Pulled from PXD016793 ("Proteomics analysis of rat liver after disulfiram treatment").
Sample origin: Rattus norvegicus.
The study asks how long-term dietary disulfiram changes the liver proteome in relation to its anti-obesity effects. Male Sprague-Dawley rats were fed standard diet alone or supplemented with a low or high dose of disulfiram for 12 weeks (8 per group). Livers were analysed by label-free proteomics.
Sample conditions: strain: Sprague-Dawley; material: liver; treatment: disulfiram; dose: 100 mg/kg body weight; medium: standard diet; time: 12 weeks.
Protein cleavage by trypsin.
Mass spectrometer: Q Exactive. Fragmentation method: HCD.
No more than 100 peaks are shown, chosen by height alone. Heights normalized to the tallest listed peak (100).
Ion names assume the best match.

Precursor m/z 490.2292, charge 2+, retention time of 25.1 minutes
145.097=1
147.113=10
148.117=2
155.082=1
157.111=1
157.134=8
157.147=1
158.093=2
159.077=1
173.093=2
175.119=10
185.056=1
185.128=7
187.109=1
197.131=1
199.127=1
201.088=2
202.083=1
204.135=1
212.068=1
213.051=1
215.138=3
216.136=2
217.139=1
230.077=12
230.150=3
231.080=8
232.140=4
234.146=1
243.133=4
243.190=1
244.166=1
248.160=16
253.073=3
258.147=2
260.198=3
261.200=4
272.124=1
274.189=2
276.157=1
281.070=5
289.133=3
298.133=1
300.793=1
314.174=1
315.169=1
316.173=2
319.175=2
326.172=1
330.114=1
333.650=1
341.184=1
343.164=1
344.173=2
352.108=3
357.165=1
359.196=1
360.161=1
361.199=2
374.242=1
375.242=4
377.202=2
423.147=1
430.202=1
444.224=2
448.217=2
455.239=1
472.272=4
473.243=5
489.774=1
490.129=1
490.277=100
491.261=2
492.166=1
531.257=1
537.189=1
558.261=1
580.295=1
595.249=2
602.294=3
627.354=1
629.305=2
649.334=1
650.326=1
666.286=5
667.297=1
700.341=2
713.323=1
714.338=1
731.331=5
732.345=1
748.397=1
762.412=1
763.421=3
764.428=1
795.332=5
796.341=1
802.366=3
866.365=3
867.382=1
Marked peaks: y1 +R = 175.12, y2 +G = 232.14, y3 +S = 319.18, y4 +E = 448.22, y5 +M(ox) = 595.25, y5 2+ = 298.13, y6 +A = 666.29, y6 2+ = 333.65, y7 +E = 795.33, y8 +A = 866.37, b2 +LA = 185.13, b3 +E = 314.17, y1-NH3 = 158.09, y4-H2O = 430.20, y5-CH4SO = 531.26, y6-CH4SO = 602.29, y7-CH4SO = 731.33, y8-CH4SO = 802.37, a2 = 157.13, AEA internal = 272.12, y7 M+1 = 796.34
Peptide candidates:
- LAEAM(ox)ESGR (very high, 99%)
Calculated mass: 978.4440 Da
Cleavages seen: 8 of 8
Taxon: Rattus norvegicus
Neutral mass: 978.444 Da
Residues the ladder does not order: none